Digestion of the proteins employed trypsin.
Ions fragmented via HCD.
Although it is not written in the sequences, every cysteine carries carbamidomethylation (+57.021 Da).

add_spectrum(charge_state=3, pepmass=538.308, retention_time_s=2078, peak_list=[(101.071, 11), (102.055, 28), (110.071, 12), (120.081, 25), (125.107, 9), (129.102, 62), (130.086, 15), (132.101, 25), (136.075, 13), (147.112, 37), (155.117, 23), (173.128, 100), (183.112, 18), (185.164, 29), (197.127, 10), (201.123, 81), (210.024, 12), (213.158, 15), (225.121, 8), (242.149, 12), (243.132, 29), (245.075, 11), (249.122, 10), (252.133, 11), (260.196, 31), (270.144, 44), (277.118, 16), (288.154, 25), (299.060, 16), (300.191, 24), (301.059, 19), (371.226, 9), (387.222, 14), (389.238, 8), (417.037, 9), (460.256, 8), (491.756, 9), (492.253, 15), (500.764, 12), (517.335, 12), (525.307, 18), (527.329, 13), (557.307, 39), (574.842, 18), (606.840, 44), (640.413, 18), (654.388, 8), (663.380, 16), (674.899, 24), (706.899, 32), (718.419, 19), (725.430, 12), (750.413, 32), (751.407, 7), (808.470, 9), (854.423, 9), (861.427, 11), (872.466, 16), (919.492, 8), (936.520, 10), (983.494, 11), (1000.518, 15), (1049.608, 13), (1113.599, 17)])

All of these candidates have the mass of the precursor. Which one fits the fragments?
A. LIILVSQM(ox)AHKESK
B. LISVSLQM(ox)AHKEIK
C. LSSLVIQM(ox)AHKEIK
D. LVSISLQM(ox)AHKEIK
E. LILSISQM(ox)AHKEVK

Candidate C.

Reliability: 0.99
Peak annotations:
  101.071 immonium Q
  102.055 immonium E
  110.071 immonium H
  129.102 y1-H2O
  130.086 y1-NH3
  147.112 y1
  173.128 a2
  183.112 b2-H2O
  185.164 LV-CO internal
  201.123 b2
  213.158 LV internal
  225.121 EI-H2O internal
  242.149 IQ internal
  243.132 EI internal
  260.196 y2
  270.144 b3-H2O
  288.154 b3
  300.191 SLV internal
  371.226 y3-H2O
  387.222 SSLV internal
  389.238 y3
  491.756 y8-H2O²⁺
  492.253 y8-NH3²⁺
  500.764 y8²⁺
  517.335 y4
  525.307 y9-CH4SO²⁺
  557.307 y9²⁺
  574.842 y10-CH4SO²⁺
  606.840 y10²⁺
  654.388 y5
  663.380 y11²⁺
  674.899 y12-CH4SO²⁺
  706.899 y12²⁺
  718.419 y13-CH4SO²⁺
  725.430 y6
  750.413 y13²⁺
  808.470 y7-CH4SO
  872.466 y7
  936.520 y8-CH4SO
  983.494 y8-NH3
  1000.518 y8
  1049.608 y9-CH4SO
  1113.599 y9